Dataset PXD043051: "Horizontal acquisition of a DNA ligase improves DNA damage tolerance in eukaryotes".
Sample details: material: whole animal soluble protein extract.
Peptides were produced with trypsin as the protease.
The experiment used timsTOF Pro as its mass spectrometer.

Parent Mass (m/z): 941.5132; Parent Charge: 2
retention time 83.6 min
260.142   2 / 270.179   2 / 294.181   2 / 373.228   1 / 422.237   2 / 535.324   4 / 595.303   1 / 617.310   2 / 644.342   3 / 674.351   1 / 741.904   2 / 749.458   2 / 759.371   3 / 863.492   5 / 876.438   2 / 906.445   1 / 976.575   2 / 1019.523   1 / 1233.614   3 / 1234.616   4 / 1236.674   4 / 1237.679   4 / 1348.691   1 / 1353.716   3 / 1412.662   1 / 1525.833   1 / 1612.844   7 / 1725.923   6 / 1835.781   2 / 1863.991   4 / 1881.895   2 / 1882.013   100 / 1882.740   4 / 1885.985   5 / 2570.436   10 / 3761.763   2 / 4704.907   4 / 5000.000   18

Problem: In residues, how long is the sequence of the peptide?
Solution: Length: 16 residues.

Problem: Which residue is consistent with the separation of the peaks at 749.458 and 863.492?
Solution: Observed 114.034, residue mass 114.043, matched to asparagine (N).

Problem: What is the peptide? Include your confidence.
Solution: GVIMKDDFINTIIQFK
Conf.: almost certain

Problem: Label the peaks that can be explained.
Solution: 270.179 (b3) | 294.181 (y2) | 373.228 (internal IMK) | 422.237 (y3) | 535.324 (y4) | 644.342 (b6) | 674.351 (b12^2+) | 749.458 (y6) | 759.371 (b7) | 863.492 (y7) | 906.445 (b8) | 976.575 (y8) | 1019.523 (b9) | 1234.616 (b11) | 1353.716 (y11) | 1612.844 (y13) | 1725.923 (y14) | 1882.013 (precursor)

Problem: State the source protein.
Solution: Dynein heavy chain, cytoplasmic (EDS130_LOCUS21755, A0A814RNX3, Adineta ricciae), residues 3354 to 3369; the same sequence is also encoded elsewhere (other genes: 2).

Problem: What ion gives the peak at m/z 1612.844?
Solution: m/z 1612.844 is labelled y13, which refers to the last 13 residues (MKDDFINTIIQFK), charge 1+.

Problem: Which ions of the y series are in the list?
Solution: y2, y3, y4, y6, y7, y8, y11, y13 and y14.

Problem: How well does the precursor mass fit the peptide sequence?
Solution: A theoretical m/z of 941.5108 puts the error at +2.6 ppm.